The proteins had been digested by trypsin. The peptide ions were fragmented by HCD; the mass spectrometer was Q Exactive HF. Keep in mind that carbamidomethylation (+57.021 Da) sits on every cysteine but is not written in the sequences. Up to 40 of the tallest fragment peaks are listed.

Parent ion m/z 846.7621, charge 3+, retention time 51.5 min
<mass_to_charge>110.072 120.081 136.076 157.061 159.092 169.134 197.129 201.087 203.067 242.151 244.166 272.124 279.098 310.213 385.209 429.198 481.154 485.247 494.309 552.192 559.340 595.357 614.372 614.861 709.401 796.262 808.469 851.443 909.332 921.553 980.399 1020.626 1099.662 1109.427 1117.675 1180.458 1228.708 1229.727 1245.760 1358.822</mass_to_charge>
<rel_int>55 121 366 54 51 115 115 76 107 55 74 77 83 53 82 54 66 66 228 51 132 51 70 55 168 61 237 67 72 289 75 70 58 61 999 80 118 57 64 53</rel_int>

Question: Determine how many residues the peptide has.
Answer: 23 residues.

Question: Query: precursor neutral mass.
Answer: 2537.264 Da, from (m/z − 1.00728) × 3.

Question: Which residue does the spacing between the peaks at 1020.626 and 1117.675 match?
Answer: The two peaks differ by 97.049; this matches proline (P), residue mass 97.053.

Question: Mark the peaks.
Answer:
494.31 → y(4)+
595.36 → y(5)+
709.40 → y(6)+
808.47 → y(7)+
921.55 → y(8)+
1020.63 → y(9)+
1117.68 → y(10)+
559.34 → y(10)++
1358.82 → y(12)+
203.07 → b(2)+
481.15 → b(4)+
552.19 → b(5)+
796.26 → b(7)+
1109.43 → b(10)+
1180.46 → b(11)+
1099.66 → y(10)-H2O+
1228.71 → y(11)-NH3+
614.37 → y(11)-H2O++
614.86 → y(11)-NH3++
169.13 → internal PV-CO
197.13 → internal PV
201.09 → internal AE
242.15 → internal LQ
272.12 → internal AEA
279.10 → internal DY
310.21 → internal PVI
385.21 → internal LAEA
429.20 → internal ADEL
110.07 → imm H
136.08 → imm Y

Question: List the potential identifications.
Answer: SDYDADELAEALQPVIVNTPHLK
Chance of being right: 99%

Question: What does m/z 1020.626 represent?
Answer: m/z 1020.626, ion y(9)+, the last 9 residues (VIVNTPHLK), charge 1+.

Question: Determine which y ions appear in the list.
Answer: y4, y5, y6, y7, y8, y9, y10 and y12.

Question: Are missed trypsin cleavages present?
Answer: Count: 0.